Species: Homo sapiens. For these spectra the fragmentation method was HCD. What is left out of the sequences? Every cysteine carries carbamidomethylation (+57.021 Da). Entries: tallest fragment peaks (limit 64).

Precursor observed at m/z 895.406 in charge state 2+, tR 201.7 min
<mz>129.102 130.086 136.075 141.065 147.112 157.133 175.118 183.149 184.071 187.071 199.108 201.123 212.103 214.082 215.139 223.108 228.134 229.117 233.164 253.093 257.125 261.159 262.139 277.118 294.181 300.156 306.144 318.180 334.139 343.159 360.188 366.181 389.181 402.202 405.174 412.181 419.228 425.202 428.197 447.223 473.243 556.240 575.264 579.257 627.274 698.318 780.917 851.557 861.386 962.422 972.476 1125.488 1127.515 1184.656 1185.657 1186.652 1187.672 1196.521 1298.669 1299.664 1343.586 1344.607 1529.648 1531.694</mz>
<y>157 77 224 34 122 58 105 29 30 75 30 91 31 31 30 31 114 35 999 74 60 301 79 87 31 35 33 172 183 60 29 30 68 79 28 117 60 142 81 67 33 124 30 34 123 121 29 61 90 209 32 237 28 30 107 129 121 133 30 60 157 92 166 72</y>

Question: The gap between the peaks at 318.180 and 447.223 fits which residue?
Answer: The distance between the peaks is 129.043, which fits the residue mass of glutamate (E), 129.043.

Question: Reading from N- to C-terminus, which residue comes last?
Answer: K (lysine).

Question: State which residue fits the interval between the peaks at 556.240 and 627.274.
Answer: Peak-to-peak difference 71.034; matches alanine (A), residue mass 71.037.

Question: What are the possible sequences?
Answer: FIGEFAYTYAAMYDK (confident)

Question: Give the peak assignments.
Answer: y1-H2O+ = 129.102, y1-NH3+ = 130.086, imm Y = 136.075, y1+ = 147.112, internal GE = 187.071, a2+ = 233.164, b2+ = 261.159, y2+ = 262.139, internal EF = 277.118, internal IGE = 300.156, internal YAA = 306.144, b3+ = 318.180, internal GEF = 334.139, internal GEFA = 405.174, a4+ = 419.228, y3+ = 425.202, b4+ = 447.223, y4+ = 556.240, y5+ = 627.274, y6+ = 698.318, y7+ = 861.386, y8+ = 962.422, y9+ = 1125.488, y10+ = 1196.521, y11+ = 1343.586, y13+ = 1529.648

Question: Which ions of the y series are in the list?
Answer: y1, y2, y3, y4, y5, y6, y7, y8, y9, y10, y11 and y13.

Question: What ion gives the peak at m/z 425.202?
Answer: Ion y3+ is the peak at m/z 425.202: the last 3 residues (YDK), charge 1+.

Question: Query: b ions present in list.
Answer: b2, b3 and b4.